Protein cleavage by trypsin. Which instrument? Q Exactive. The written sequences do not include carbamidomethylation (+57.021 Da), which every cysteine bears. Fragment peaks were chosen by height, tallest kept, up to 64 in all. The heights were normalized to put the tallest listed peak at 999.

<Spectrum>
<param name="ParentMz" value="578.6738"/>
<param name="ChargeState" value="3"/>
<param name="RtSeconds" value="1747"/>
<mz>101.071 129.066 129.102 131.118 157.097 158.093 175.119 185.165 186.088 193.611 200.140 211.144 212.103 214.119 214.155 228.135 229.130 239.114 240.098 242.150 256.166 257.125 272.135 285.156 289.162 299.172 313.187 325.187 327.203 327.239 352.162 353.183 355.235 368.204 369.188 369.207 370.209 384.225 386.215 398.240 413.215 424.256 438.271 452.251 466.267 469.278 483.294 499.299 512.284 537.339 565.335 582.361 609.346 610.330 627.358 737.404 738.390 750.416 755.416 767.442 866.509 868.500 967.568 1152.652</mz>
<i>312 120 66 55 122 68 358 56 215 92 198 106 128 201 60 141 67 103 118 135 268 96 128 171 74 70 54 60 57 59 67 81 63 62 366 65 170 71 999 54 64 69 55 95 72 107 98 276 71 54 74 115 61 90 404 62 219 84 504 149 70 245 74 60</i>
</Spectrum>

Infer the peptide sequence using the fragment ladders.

The precursor m/z of 578.6738 at charge 3+ translates to a neutral mass of 1733.000 Da.

y ladder (C-terminus first), start = water + proton (19.018):
y1 175.119: +156.101 = R
y2 289.162: +114.043 = N
y3 386.215: +97.053 = P
y4 499.299: +113.084 = L/I
y5 627.358: +128.059 = Q
y6 755.416: +128.058 = Q
y7 868.500: +113.084 = L/I
y8 967.568: +99.068 = V
y10 1152.652: +185.084 = a gap (could be A + N, or G + Q, in either order)
Subtracting the last y ion from MH+: 581.35 = an open gap

b series | from N-terminus | start H+ (1.007):
b? 157.097: +156.090 = a gap (could be R, or G + V, in either order)
b? 256.166: +99.069 = V
b? 355.235: +99.069 = V
b? 469.278: +114.043 = N
b? 582.361: +113.083 = L/I
b? 767.442: +185.081 = a gap (could be A + N, or G + Q, in either order)
b? 866.509: +99.067 = V

The steps fix <156.090>VVNL<185.081>VLQQLPNR, where a mass stands for residues that they leave open. L is written for L/I.

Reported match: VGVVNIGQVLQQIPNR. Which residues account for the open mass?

156.090: VG, 156.090 by calculation
185.081: GQ, 185.080 by calculation
Its calculated mass is 1732.995 Da, and the precursor gives 1733.000.

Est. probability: 99%
Peak annotations:
386.215,y3
755.416,y6
627.358,y5
369.188,y3-NH3
175.119,y1
101.071,imm Q
499.299,y4
256.166,b3
868.500,y7
738.390,y6-NH3
186.088,int GQ
214.119,int VN
200.140,int NI-CO
285.156,int NIG
370.209,int LQQ
767.442,b8
228.135,int NI
242.150,int LQ
272.135,y2-NH3
212.103,int PN
157.097,b2
582.361,b6
469.278,b5
211.144,int IP
483.294,int LQQI
257.125,int QQ
452.251,b5-NH3
193.611,y3(2+)
610.330,y5-NH3
750.416,b8-NH3
967.568,y8
289.162,y2
565.335,b6-NH3
384.225,int VNIG
299.172,int IGQ
866.509,b9
158.093,y1-NH3
229.130,int QQ-CO
129.102,a2
413.215,int NIGQ
355.235,b4
368.204,y3-H2O
1152.652,y10
214.155,int LQ-CO
325.187,int IPN
327.239,a4
327.203,int VNI
313.187,int VVN
398.240,int IGQV